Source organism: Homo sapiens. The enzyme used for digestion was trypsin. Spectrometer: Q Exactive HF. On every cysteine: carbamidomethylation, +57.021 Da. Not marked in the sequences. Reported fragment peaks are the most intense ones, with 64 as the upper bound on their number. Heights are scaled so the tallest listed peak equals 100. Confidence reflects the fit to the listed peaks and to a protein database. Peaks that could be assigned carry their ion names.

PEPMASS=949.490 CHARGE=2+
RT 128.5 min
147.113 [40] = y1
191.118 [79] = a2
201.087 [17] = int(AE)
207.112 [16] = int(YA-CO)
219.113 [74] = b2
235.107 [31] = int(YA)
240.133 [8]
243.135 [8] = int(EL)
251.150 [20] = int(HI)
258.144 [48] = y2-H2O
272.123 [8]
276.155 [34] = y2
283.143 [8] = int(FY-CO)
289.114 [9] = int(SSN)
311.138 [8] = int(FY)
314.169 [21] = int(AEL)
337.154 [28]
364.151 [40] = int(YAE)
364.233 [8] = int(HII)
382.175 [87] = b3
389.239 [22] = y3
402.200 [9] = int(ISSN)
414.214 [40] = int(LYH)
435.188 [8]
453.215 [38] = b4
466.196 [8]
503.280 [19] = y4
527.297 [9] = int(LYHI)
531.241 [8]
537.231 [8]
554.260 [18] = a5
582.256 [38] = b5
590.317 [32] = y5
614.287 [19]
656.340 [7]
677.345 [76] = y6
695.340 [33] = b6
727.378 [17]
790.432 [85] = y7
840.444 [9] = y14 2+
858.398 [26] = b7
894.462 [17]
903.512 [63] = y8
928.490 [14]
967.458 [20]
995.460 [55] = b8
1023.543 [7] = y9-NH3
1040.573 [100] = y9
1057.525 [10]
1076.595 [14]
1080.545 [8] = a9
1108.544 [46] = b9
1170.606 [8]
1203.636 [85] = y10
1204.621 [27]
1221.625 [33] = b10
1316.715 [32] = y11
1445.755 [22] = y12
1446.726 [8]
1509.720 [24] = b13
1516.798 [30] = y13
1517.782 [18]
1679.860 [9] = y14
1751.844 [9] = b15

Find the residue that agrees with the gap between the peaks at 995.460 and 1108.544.
The spacing of 113.084 matches leucine or isoleucine (L/I), whose residue mass is 113.084.

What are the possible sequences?
AFYAELYHIISSNLEK (confident)

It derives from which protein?
Proteasome activator complex subunit 2 (PSME2, Q9UL46), residues 211 to 226.